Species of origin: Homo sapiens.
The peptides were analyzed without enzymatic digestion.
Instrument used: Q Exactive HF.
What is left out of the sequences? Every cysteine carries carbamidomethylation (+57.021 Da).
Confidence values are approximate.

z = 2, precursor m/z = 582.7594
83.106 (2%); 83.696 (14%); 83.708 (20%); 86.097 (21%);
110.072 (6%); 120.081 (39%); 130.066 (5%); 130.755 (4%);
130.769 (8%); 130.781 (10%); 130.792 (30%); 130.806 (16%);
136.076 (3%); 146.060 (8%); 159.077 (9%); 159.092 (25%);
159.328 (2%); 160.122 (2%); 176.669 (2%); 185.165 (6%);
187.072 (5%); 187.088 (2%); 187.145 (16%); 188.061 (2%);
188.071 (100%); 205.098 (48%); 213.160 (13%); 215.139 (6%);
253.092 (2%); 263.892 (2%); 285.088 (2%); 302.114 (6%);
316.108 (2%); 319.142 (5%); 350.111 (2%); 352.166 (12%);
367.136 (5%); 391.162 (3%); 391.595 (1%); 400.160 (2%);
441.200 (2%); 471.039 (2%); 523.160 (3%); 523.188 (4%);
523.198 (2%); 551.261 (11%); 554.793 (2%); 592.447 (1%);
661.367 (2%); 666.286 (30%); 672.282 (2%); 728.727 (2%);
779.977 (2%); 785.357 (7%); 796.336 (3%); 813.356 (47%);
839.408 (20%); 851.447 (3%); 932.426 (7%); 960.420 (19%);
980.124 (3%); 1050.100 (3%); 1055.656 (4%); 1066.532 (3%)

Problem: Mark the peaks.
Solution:
- y1, 205.098
- y2, 352.166
- b2, 187.072
- b5, 551.261
- b6, 666.286
- b7, 813.356
- b8, 960.420
- y1-18, 187.088
- b7-17, 796.336
- a2, 159.077
- a7, 785.357
- a8, 932.426
- internal HD, 253.092
- internal NHD, 367.136
- internal HDF, 400.160
- imm. L/I, 86.097
- imm. H, 110.072
- imm. F, 120.081
- imm. W, 159.092

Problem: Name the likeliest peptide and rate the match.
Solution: {"DALNHDFFW": "99%"}

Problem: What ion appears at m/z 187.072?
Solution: m/z 187.072 is b2: the first 2 residues (DA), charge 1+.

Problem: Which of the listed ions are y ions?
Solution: y1 and y2.

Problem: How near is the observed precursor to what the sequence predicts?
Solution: The calculated m/z equals 582.7591; accordingly, the error equals +0.5 ppm.